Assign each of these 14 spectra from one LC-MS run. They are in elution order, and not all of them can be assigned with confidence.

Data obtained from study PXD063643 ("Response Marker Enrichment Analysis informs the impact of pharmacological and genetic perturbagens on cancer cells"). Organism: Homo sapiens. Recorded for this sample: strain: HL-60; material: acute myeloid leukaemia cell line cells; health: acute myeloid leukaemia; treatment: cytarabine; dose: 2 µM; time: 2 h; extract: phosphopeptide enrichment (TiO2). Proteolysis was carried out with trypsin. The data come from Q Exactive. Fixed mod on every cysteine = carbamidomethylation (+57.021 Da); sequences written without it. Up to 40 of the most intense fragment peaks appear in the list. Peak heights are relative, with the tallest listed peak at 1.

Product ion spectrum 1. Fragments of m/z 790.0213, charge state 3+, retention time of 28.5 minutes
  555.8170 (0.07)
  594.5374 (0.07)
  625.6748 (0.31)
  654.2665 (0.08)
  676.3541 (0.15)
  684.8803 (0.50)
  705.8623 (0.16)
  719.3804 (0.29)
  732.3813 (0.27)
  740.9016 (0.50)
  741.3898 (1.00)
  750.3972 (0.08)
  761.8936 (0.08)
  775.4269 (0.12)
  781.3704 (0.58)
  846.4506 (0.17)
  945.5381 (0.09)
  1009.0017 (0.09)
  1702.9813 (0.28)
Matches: {"NASMNTQHGTAT(+79.97)EVAVETTTPK": "15%", "NAS(+79.97)MNTQHGTATEVAVETTTPK": "15%", "NASMNTQHGT(+79.97)ATEVAVETTTPK": "15%", "NASMNT(+79.97)QHGTATEVAVETTTPK": "10%"}
Peaks accounted for (first sequence): 676.3541 = y6, 775.4269 = y7, 846.4506 = y8, 945.5381 = y9

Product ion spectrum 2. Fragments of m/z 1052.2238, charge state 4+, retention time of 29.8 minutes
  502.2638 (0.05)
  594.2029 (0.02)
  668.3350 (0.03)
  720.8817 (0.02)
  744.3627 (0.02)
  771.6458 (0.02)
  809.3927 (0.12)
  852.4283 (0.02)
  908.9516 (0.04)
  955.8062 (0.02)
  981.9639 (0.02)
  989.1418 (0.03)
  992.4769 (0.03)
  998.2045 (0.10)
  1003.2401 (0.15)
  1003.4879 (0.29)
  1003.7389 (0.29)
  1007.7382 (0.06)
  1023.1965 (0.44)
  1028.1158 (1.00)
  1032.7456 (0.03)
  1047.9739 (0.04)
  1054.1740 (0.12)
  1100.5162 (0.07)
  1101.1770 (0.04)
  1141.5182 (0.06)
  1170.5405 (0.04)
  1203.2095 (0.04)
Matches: {"SPRPQQDPARPQEPTMPPPETPSEGRQPS(+79.97)PSPS(+79.97)PTER": "15%", "SPRPQQDPARPQEPTMPPPET(+79.97)PSEGRQPSPSPS(+79.97)PTER": "10%", "SPRPQQDPARPQEPTMPPPETPSEGRQPSPS(+79.97)PS(+79.97)PTER": "5%", "SPRPQQDPARPQEPTMPPPETPSEGRQPS(+79.97)PS(+79.97)PSPTER": "5%"}
Peaks accounted for (first sequence): 502.2638 = y4, 668.3350 = y6-H3PO4, 744.3627 = b13 2+, 809.3927 = b7, 852.4283 = y8-H3PO4, 908.9516 = b16 2+, 1047.9739 = parent-NH3 4+

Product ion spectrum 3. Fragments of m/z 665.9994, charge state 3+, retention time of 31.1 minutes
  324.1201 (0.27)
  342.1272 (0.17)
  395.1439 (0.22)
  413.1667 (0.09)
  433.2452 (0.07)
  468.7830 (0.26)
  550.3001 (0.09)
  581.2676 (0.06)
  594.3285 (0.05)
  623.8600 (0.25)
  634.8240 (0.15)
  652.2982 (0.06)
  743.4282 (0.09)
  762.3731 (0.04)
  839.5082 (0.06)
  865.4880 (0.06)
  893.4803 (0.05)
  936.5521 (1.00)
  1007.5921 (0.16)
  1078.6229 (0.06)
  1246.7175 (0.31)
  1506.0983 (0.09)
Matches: {"(+42.01)-S(+79.97)ETAPAAPAAAPPAEKAPVK": "50%", "(+42.01)-SET(+79.97)APAAPAAAPPAEKAPVK": "40%"}
Peaks accounted for (first sequence): 342.1272 = b3-H3PO4, 413.1667 = b4-H3PO4, 468.7830 = y9 2+, 581.2676 = b6-H3PO4, 594.3285 = int PPAEKA, 623.8600 = y13 2+, 652.2982 = b7-H3PO4, 743.4282 = y16 2+, 839.5082 = y8, 936.5521 = y9, 1007.5921 = y10, 1078.6229 = y11, 1246.7175 = y13

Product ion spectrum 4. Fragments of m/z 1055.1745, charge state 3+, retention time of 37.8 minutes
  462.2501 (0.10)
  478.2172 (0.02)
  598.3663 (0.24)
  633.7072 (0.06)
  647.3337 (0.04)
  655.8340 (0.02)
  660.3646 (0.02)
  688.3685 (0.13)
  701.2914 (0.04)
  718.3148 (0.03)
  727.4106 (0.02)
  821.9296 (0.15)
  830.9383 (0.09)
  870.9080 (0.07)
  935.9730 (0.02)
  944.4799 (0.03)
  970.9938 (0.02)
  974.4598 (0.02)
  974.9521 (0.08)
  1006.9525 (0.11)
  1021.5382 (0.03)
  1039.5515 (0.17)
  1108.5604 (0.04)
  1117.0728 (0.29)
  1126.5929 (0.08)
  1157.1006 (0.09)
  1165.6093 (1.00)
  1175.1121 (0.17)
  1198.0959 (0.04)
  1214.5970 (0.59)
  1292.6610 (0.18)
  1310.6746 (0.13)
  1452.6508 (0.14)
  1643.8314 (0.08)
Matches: {"YGGSVGSQPPPVAPEPGPVPSS(+79.97)PSQEPPTKR": "30%", "YGGSVGSQPPPVAPEPGPVPS(+79.97)SPSQEPPTKR": "25%"}
Peaks accounted for (first sequence): 598.3663 = y5, 718.3148 = b8-H2O, 727.4106 = y6, 821.9296 = y16-H3PO4 2+, 974.9521 = y18-H2O 2+, 1021.5382 = y9-H2O, 1039.5515 = y9, 1117.0728 = y22-H3PO4 2+, 1165.6093 = y23-H3PO4 2+, 1214.5970 = y23 2+, 1292.6610 = y12-H3PO4

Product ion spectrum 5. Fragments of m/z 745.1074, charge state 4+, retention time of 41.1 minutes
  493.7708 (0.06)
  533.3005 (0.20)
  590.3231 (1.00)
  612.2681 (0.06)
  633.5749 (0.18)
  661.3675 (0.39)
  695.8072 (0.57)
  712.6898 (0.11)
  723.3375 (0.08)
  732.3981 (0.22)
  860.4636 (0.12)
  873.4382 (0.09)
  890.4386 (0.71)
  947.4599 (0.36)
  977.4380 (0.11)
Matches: {"SKSYNT(+79.97)PLLNPVQEHEAEGAAAGGTSIR": "45%", "SKS(+79.97)YNTPLLNPVQEHEAEGAAAGGTSIR": "20%", "S(+79.97)KSYNTPLLNPVQEHEAEGAAAGGTSIR": "15%", "SKSY(+79.97)NTPLLNPVQEHEAEGAAAGGTSIR": "5%"}
Peaks accounted for (first sequence): 493.7708 = b9-H3PO4 2+, 533.3005 = y5, 590.3231 = y6, 661.3675 = y7, 732.3981 = y8, 860.4636 = y10, 873.4382 = b8-H3PO4, 890.4386 = y18 2+, 947.4599 = y19 2+

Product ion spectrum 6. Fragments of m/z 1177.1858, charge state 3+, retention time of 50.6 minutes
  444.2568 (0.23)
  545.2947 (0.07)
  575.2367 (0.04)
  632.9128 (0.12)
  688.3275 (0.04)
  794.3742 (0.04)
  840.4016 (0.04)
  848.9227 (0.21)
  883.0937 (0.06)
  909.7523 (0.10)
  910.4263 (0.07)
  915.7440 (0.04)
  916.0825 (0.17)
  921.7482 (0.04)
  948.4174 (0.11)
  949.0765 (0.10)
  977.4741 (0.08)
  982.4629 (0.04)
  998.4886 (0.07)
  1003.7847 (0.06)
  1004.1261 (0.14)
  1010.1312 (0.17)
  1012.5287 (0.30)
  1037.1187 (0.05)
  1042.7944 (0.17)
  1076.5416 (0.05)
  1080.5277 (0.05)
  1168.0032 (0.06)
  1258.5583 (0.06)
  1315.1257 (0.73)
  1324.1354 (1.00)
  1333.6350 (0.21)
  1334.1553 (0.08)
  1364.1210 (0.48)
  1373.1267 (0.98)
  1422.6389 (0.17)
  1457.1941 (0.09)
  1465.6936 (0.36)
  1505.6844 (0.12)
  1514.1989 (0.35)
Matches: {"EYIPGQPPLS(+79.97)QSSDSS(+79.97)PTRNSEPAGLETPEAK": "10%", "EYIPGQPPLSQSSDS(+79.97)S(+79.97)PTRNSEPAGLETPEAK": "10%", "EYIPGQPPLSQSS(+79.97)DSS(+79.97)PTRNSEPAGLETPEAK": "5%", "EYIPGQPPLSQS(+79.97)SDSS(+79.97)PTRNSEPAGLETPEAK": "5%"}
Peaks accounted for (first sequence): 545.2947 = y5, 688.3275 = b6, 840.4016 = y16-NH3 2+, 848.9227 = y16 2+, 1012.5287 = y10

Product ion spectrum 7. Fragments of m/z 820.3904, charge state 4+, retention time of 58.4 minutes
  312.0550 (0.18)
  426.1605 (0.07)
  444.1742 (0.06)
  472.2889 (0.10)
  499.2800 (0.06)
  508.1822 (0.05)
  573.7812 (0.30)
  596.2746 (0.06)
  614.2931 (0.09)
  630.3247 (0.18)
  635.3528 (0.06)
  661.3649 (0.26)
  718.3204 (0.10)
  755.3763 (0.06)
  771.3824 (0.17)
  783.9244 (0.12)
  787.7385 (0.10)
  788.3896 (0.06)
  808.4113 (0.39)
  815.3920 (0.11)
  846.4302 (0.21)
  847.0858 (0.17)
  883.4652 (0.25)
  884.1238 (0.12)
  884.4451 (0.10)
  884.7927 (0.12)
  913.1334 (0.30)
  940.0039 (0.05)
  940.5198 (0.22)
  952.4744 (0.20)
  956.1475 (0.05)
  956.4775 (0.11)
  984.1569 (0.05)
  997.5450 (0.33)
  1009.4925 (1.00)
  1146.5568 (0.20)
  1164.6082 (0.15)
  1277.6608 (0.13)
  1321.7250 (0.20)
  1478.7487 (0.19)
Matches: {"S(+79.97)GSTESLNPRPQTTISPADLHGMWYPTVR": "25%", "SGS(+79.97)TESLNPRPQTTISPADLHGMWYPTVR": "25%", "SGSTES(+79.97)LNPRPQTTISPADLHGMWYPTVR": "20%", "SGST(+79.97)ESLNPRPQTTISPADLHGMWYPTVR": "15%"}
Peaks accounted for (first sequence): 312.0550 = b3, 444.1742 = b5-H3PO4, 472.2889 = y4, 573.7812 = y9 2+, 630.3247 = y10 2+, 635.3528 = y5, 718.3204 = b13 2+, 808.4113 = y21 3+, 815.3920 = y14 2+, 846.4302 = y22 3+, 884.1238 = y23 3+, 913.1334 = y24 3+, 952.4744 = y7, 956.1475 = y25 3+, 956.4775 = y25 3+ isotope, 1009.4925 = y8, 1146.5568 = y9

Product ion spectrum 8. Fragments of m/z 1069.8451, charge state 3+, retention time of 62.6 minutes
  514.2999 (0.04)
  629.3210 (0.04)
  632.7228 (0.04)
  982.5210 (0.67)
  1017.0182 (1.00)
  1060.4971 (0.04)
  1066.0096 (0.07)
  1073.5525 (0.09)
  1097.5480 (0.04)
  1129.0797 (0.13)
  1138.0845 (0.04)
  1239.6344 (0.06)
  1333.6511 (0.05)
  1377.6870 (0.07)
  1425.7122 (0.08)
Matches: {"NLESSTGFQIPS(+79.97)QELASQIDPQKDIEPR": "60%", "NLESSTGFQIPSQELAS(+79.97)QIDPQKDIEPR": "30%"}
Peaks accounted for (first sequence): 514.2999 = y4, 629.3210 = y5, 982.5210 = y8, 1017.0182 = y18-H3PO4 2+, 1060.4971 = b10-NH3, 1066.0096 = y18 2+, 1073.5525 = y19-H3PO4 2+, 1097.5480 = y9, 1239.6344 = y22-H3PO4 2+, 1333.6511 = y24-H3PO4 2+, 1425.7122 = y12

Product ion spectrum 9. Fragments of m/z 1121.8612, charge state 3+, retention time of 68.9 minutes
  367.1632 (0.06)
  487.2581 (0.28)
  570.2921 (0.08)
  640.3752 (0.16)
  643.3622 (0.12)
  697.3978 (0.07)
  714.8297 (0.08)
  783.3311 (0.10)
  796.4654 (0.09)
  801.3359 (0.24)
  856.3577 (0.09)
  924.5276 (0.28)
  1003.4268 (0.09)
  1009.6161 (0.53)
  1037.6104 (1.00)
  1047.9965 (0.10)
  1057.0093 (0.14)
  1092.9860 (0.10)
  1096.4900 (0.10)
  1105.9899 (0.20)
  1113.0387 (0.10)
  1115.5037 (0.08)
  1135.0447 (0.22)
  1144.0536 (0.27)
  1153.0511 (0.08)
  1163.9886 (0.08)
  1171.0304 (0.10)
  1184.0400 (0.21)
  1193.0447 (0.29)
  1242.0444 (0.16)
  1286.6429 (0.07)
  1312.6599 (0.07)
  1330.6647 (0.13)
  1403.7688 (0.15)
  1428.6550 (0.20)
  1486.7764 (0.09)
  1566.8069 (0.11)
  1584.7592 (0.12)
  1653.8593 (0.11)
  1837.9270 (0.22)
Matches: {"RVVLGDGVQLPPGDYSTT(+79.97)PGGTLFSTT(+79.97)PGGTR": "60%", "RVVLGDGVQLPPGDYST(+79.97)TPGGTLFSTT(+79.97)PGGTR": "10%", "RVVLGDGVQLPPGDYSTT(+79.97)PGGTLFS(+79.97)TTPGGTR": "5%"}
Peaks accounted for (first sequence): 367.1632 = int PPGD, 487.2581 = y5, 570.2921 = y6-H3PO4, 640.3752 = b6, 697.3978 = b7, 714.8297 = y14 2+, 796.4654 = b8, 856.3577 = y8, 924.5276 = b9, 1003.4268 = y9, 1009.6161 = a10, 1037.6104 = b10, 1163.9886 = y22 2+, 1330.6647 = y14-H3PO4, 1403.7688 = b14, 1428.6550 = y14, 1566.8069 = b15, 1653.8593 = b16, 1837.9270 = b18-H3PO4

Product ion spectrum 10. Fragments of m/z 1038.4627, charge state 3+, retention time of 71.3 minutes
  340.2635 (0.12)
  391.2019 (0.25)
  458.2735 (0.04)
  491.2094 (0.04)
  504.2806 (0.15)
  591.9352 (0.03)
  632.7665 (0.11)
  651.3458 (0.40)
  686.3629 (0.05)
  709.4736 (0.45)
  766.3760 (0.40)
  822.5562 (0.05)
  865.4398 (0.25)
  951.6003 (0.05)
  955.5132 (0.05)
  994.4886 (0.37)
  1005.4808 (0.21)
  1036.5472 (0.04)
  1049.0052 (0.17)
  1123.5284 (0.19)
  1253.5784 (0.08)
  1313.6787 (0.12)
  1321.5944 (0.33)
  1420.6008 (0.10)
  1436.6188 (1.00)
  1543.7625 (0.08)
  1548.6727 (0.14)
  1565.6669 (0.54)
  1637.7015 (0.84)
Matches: {"DDFLDLAESPNAS(+79.97)DTECSDEIPLKVPR": "55%", "DDFLDLAESPNASDT(+79.97)ECSDEIPLKVPR": "15%", "DDFLDLAES(+79.97)PNASDTECSDEIPLKVPR": "10%", "DDFLDLAESPNASDTECS(+79.97)DEIPLKVPR": "5%"}
Peaks accounted for (first sequence): 491.2094 = b4, 709.4736 = y6, 822.5562 = y7, 951.6003 = y8, 1005.4808 = y18-H3PO4 2+, 1049.0052 = y19-H3PO4 2+, 1313.6787 = y11, 1543.7625 = y13

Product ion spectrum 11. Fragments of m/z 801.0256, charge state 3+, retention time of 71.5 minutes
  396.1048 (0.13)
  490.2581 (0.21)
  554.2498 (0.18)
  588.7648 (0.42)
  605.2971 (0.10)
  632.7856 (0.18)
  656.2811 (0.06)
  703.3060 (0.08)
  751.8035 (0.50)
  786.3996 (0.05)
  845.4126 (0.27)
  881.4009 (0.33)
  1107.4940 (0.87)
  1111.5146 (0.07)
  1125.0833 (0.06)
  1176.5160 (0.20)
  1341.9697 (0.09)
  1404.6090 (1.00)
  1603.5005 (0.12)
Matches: {"LQTTDNLLPMS(+79.97)PEEFDEVSR": "90%"}
Modified residues: phosphorylation on S11
Intensity explained: 79%
Bond coverage: 6 of 19
Peaks accounted for: 490.2581 = y4, 554.2498 = y9 2+, 588.7648 = y10-H3PO4 2+, 605.2971 = y5, 656.2811 = b6-NH3, 751.8035 = y12 2+, 786.3996 = b7, 881.4009 = y7, 1107.4940 = y9, 1176.5160 = y10-H3PO4, 1404.6090 = y12-H3PO4

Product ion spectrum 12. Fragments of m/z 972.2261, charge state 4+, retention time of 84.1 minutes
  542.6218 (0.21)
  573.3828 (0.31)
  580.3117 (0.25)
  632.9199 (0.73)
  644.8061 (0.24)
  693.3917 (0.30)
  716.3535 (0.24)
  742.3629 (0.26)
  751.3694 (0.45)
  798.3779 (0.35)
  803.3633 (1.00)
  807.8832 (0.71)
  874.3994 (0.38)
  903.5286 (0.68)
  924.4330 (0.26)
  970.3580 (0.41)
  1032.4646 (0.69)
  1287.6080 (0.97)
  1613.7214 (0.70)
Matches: {"EGSAAPLPLY(+79.97)TSPSLPNITLGLPATGPSAGTAGQQDAER": "40%", "EGSAAPLPLYTS(+79.97)PSLPNITLGLPATGPSAGTAGQQDAER": "10%"}
Peaks accounted for (first sequence): 798.3779 = y17-H2O 2+, 803.3633 = y7, 874.3994 = y8, 1032.4646 = y10, 1287.6080 = y13, 1613.7214 = y17

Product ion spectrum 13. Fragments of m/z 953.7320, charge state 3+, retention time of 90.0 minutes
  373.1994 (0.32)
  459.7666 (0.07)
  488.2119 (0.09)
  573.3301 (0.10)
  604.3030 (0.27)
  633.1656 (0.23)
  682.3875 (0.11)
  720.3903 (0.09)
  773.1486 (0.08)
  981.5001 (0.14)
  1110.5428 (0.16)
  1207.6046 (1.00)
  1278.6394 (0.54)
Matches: {"(-17.03)-QITQEEDDS(+79.97)DEEVAPENFFSLPEK": "60%", "(-17.03)-QIT(+79.97)QEEDDSDEEVAPENFFSLPEK": "30%"}
Peaks accounted for (first sequence): 488.2119 = int PENF, 573.3301 = y5, 604.3030 = y10 2+, 720.3903 = y6, 981.5001 = y8, 1110.5428 = y9, 1207.6046 = y10, 1278.6394 = y11

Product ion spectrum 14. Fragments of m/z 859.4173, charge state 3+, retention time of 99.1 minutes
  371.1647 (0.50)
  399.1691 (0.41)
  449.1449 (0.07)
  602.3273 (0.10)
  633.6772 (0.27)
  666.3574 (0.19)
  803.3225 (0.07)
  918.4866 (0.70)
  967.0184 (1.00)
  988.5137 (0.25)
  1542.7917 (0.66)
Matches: {"(-17.03)-QAS(+79.97)FFPPPVPNPFVQQTQIGSAR": "90%"}
Modified residues: cyclisation to pyroglutamate on the N-terminus and phosphorylation on S3
Intensity explained: 79%
Bond coverage: 5 of 22
Peaks accounted for: 399.1691 = b4-H3PO4, 602.3273 = int PPPVPN, 666.3574 = y12 2+, 918.4866 = y17 2+, 967.0184 = y18 2+, 988.5137 = y9, 1542.7917 = y14